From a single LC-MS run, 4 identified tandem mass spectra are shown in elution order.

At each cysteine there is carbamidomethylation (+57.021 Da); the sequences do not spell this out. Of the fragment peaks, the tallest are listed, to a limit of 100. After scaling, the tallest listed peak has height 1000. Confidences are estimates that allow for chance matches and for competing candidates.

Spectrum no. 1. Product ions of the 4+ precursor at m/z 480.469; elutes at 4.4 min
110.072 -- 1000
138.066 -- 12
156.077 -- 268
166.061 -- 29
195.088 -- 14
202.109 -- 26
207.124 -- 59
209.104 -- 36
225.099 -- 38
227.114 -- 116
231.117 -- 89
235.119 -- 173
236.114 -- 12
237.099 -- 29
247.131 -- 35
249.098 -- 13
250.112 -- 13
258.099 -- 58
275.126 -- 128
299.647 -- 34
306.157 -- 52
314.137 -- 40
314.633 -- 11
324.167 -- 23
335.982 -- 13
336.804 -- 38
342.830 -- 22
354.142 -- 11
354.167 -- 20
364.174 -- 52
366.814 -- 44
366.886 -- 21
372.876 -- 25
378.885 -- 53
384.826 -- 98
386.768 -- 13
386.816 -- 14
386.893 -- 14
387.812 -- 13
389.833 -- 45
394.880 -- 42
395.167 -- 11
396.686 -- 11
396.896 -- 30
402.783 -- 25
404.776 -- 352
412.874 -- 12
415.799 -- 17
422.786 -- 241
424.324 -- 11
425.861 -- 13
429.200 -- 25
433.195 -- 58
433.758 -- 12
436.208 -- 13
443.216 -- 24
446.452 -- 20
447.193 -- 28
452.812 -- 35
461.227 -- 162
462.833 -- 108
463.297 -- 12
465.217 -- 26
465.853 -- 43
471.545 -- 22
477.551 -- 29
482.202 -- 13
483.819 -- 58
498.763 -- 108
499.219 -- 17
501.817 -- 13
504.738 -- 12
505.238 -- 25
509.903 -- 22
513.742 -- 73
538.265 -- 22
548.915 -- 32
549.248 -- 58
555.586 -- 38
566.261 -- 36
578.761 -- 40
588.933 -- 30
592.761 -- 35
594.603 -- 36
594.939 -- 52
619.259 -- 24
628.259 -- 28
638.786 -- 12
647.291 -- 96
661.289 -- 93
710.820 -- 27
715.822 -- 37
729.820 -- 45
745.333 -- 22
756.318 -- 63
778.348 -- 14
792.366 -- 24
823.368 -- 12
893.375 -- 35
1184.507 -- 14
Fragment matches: 110.07 is H immonium, 156.08 is y1, 235.12 is HP internal, 461.23 is y4, 275.13 is b2, 227.11 is y2, 661.29 is b11^2+, 231.12 is y4^2+, 513.74 is y9^2+, 756.32 is b6, 207.12 is HP-CO internal, 549.25 is y14^3+ 13C, 594.94 is y15^3+ 13C, 364.17 is y3, 306.16 is PHA internal, 729.82 is b12^2+, 225.10 is HS internal, 209.10 is y2-H2O, 566.26 is PHGHH internal, 594.60 is y15^3+, 592.76 is b10^2+, 247.13 is a2, 893.38 is b7, 299.65 is y5^2+, 548.92 is y14^3+, 447.19 is b7^2+, 628.26 is b5, 710.82 is y12^2+, 465.22 is y8^2+, 429.20 is HPHG internal, 443.22 is y4-H2O, 792.37 is y7, 342.83 is y9^3+, 499.22 is b4, 778.35 is b13^2+, 1184.51 is b10, 195.09 is HG internal, 250.11 is b4^2+, 482.20 is SHEQ internal, 138.07 is b2^2+, 354.14 is SHE internal, 314.63 is b5^2+, 395.17 is HEQ internal, 396.69 is y7^2+
Best candidate: HHSHEQHPHGHHPHAH
Confidence: 99%
Elemental formula: C82H107N35O21
Source protein: Histidine-rich glycoprotein (HRG, P04196)
Residues the ladder does not order: S3-H4

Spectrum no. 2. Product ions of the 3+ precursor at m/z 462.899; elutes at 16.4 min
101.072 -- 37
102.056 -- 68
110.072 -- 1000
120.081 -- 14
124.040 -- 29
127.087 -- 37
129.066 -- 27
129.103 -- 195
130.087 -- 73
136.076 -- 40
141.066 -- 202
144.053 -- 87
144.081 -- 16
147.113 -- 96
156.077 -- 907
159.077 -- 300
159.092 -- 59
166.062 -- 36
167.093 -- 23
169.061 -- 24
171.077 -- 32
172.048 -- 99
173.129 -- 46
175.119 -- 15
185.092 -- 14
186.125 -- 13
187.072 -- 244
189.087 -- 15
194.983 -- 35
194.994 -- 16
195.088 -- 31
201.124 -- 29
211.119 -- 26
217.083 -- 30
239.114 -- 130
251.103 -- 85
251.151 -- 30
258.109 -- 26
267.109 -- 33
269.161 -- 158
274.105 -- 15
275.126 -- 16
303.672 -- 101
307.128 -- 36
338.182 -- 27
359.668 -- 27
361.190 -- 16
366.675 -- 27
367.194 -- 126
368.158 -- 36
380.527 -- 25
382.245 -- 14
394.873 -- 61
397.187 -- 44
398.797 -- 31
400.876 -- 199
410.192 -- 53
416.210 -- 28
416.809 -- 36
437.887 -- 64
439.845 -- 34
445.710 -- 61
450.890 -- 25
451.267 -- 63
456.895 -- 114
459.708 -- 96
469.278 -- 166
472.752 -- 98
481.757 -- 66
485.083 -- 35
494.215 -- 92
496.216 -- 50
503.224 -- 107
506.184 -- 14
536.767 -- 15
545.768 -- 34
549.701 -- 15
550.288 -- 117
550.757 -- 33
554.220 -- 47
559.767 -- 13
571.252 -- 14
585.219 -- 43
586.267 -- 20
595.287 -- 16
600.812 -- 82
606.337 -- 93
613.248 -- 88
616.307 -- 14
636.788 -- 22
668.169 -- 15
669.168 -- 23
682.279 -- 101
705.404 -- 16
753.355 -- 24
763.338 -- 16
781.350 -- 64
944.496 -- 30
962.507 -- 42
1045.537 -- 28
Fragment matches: 110.07 is H immonium, 156.08 is y1, 159.08 is a2, 187.07 is b2, 400.88 is y10^3+, 469.28 is y4, 269.16 is y2, 239.11 is TH internal, 367.19 is y9^3+, 550.29 is y9^2+, 456.90 is precursor-H2O^3+, 503.22 is b9^2+, 303.67 is y5^2+, 682.28 is b6, 472.75 is y8-H2O^2+, 459.71 is b8^2+, 606.34 is y5, 494.22 is b9-H2O^2+, 600.81 is y10^2+, 102.06 is E immonium, 481.76 is y8^2+, 781.35 is b7, 451.27 is y4-H2O, 496.22 is THEQ internal, 554.22 is b5, 173.13 is SI-CO internal, 962.51 is y8, 101.07 is Q immonium, 368.16 is ETH internal, 550.76 is b10-H2O^2+, 267.11 is HE internal, 251.15 is y2-H2O, 944.50 is y8-H2O, 201.12 is SI internal, 338.18 is HSI internal, 211.12 is TH-CO internal, 258.11 is EQ internal, 753.36 is a7, 169.06 is b2-H2O, 763.34 is b7-H2O, 705.40 is y6, 382.25 is y3, 616.31 is b11^2+, 559.77 is b10^2+
Best candidate: GETHEQVHSILH
Confidence: 99%
Elemental formula: C59H91N19O20
Source protein: Heparin cofactor 2 (SERPIND1, P05546)
Residues the ladder does not order: G1-E2

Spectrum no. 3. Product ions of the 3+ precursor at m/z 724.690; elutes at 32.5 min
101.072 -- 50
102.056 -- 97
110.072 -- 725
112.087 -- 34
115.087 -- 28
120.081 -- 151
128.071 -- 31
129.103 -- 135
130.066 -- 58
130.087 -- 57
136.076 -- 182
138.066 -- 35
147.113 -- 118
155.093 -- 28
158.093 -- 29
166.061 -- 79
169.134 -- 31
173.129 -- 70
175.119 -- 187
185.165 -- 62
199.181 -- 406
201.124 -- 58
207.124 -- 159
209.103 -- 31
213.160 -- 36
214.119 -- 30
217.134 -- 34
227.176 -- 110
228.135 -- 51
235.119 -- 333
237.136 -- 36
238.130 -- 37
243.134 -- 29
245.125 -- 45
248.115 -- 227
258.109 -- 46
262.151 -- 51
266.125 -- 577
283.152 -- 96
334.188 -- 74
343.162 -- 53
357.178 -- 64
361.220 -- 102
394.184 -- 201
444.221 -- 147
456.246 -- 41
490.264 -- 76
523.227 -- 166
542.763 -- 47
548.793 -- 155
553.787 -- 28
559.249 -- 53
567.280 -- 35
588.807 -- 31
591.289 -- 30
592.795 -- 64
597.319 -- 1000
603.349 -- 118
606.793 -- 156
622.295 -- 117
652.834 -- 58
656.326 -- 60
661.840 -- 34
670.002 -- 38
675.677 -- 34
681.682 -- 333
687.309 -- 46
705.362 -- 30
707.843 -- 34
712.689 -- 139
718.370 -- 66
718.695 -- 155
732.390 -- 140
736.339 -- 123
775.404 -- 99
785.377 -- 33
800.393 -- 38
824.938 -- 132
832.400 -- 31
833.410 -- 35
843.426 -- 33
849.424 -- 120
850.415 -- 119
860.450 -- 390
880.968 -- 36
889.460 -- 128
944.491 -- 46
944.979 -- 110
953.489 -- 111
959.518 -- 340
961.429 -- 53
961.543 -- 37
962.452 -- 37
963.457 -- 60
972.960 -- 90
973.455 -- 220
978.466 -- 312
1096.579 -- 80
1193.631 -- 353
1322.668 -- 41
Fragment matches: 597.32 is y10^2+, 110.07 is H immonium, 266.13 is b3, 860.45 is y7, 1193.63 is y10, 959.52 is y8, 235.12 is PH internal, 681.68 is y17^3+, 978.47 is b9, 248.12 is b3-H2O, 394.18 is b4, 175.12 is y1, 523.23 is b5, 207.12 is PH-CO internal, 606.79 is b11^2+, 548.79 is y9^2+, 718.70 is precursor-NH3^3+, 732.39 is y6, 824.94 is y14^2+, 889.46 is y15^2+, 736.34 is b7, 849.42 is b8, 603.35 is y5, 622.30 is b6, 953.49 is y16^2+, 944.98 is y16-NH3^2+, 361.22 is y3, 775.40 is y13^2+, 102.06 is E immonium, 1096.58 is y9, 490.26 is y4, 334.19 is PHV internal, 357.18 is QEV internal, 656.33 is b12^2+, 652.83 is y11-H2O^2+, 343.16 is EVN internal, 228.14 is NL internal, 262.15 is y2, 101.07 is a2, 944.49 is y16-H2O^2+, 258.11 is QE internal, 245.13 is y2-NH3, 456.25 is EVNL internal, 1322.67 is y11, 238.13 is a3, 237.14 is HV internal, 833.41 is b8-NH3 13C, 661.84 is y11^2+, 112.09 is R-NH3 immonium, 843.43 is y7-NH3, 588.81 is y10-NH3^2+, 832.40 is b8-NH3, 209.10 is AH internal, 705.36 is y18^3+, 591.29 is PHVQE internal, 214.12 is VN internal, 243.13 is LE internal, 158.09 is y1-NH3
Best candidate: GAHQEVNLEPHVQEIEVSR selected as M+1
Confidence: 90%
Elemental formula: C92H147N29O32
Source protein: Plasminogen (PLG, P00747)
Residues the ladder does not order: none

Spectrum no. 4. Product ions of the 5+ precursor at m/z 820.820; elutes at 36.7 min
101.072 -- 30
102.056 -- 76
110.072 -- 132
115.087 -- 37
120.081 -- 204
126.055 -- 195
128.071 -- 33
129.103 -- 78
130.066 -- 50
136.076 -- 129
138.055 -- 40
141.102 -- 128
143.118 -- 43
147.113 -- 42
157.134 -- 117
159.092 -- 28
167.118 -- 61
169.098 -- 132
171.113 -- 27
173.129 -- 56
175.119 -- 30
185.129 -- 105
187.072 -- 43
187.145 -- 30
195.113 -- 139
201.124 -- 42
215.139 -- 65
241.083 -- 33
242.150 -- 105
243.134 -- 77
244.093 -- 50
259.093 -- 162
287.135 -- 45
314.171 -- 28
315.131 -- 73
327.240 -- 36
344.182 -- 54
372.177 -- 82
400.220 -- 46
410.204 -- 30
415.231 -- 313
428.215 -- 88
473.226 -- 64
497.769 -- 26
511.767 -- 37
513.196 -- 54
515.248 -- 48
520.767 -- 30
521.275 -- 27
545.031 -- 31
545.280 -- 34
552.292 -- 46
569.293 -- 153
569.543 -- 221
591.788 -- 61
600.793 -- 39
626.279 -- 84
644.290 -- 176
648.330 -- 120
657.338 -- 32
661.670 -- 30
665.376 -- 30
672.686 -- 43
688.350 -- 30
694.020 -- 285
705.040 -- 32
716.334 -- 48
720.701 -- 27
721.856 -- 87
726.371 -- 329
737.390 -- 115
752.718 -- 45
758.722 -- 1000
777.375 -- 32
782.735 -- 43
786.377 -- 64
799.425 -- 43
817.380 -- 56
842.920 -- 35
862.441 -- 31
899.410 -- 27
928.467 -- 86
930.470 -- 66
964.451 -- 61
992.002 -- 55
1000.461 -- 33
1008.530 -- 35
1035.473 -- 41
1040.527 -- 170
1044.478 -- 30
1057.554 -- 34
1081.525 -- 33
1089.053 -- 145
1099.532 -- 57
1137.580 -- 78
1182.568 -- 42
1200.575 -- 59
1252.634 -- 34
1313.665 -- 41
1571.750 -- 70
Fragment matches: 758.72 is y21^3+, 726.37 is y20^3+, 415.23 is y4, 694.02 is y19^3+, 644.29 is b7, 1040.53 is y19^2+, 259.09 is EE internal, 1089.05 is y20^2+, 195.11 is PP internal, 169.10 is AP internal, 110.07 is H immonium, 141.10 is AP-CO internal, 157.13 is AL-CO internal, 185.13 is AL internal, 242.15 is GAL internal, 428.22 is b5, 626.28 is b7-H2O, 372.18 is IEE internal, 129.10 is y1-H2O, 1137.58 is y21^2+, 243.13 is IE internal, 102.06 is E immonium, 315.13 is b4, 1571.75 is b16, 215.14 is TI internal, 473.23 is TIEE internal, 167.12 is PP-CO internal, 1200.58 is b13, 1099.53 is b12, 173.13 is LS-CO internal, 992.00 is y18^2+, 344.18 is TIE internal, 244.09 is b3, 515.25 is b6, 400.22 is a5, 552.29 is y5, 287.14 is a4, 187.07 is b2, 147.11 is y1, 201.12 is LS internal, 1182.57 is b13-H2O, 1313.67 is b14, 1008.53 is y19-CH4SO^2+, 1252.63 is y12, 241.08 is EE-H2O internal, 1000.46 is b11, 1081.53 is b12-H2O, 665.38 is y6, 187.15 is TI-CO internal, 410.20 is b5-H2O, 661.67 is y18^3+, 101.07 is Q immonium, 314.17 is ELA internal, 899.41 is b10
Best candidate: GEGALSEPSATVTIEELAAPPPPVLM[Oxidation]HHGESSQVLHPGNK
Confidence: 99%
Elemental formula: C178H283N49O60S
Source protein: Alpha-1B-glycoprotein (A1BG, P04217)
Residues the ladder does not order: G1-E2, P8-A10, L17-A19, P23-H28, G29-V34, P37-N39

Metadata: The specimen is from Homo sapiens. Precursors were fragmented using HCD.